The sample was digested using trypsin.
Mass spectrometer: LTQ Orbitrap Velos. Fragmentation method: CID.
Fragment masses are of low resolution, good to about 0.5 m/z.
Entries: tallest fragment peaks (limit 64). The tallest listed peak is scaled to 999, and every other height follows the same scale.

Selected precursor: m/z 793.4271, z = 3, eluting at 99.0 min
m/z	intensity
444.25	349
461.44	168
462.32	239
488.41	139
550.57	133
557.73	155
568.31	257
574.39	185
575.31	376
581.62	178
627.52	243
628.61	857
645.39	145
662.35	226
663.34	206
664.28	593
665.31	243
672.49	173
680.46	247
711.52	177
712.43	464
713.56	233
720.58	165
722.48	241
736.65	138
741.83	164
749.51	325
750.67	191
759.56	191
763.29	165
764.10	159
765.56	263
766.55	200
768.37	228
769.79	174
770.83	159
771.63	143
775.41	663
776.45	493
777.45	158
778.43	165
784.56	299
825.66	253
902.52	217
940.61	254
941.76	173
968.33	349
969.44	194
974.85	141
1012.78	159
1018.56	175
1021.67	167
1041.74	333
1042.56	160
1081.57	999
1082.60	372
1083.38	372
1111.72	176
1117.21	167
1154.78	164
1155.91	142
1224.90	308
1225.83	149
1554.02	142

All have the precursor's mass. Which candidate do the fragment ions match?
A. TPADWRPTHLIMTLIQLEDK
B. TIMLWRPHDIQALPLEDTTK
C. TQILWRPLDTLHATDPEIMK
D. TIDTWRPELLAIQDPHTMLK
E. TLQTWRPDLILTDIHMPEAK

E
b and y ion matches: 1 for A, 4 for B, 5 for C, 5 for D and 15 for E.

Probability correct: 99%
Marked peaks:
- 712.43: y6+
- 575.31: y5+
- 444.25: y4+ or b4+
- 968.33: y16++ or b16++
- 1041.74: y9+
- 1224.90: b10+
- 940.61: y8+
- 825.66: y7+
- 722.48: y18+++
- 713.56: y6+ iso1
- 902.52: b15++
- 1111.72: b9+
- 1018.56: y17++
- 941.76: y8+ iso1
- 1154.78: y10+
- 1042.56: y9+ iso1
- 1225.83: b10+ iso1
- 1155.91: y10+ iso1
- 1554.02: b13+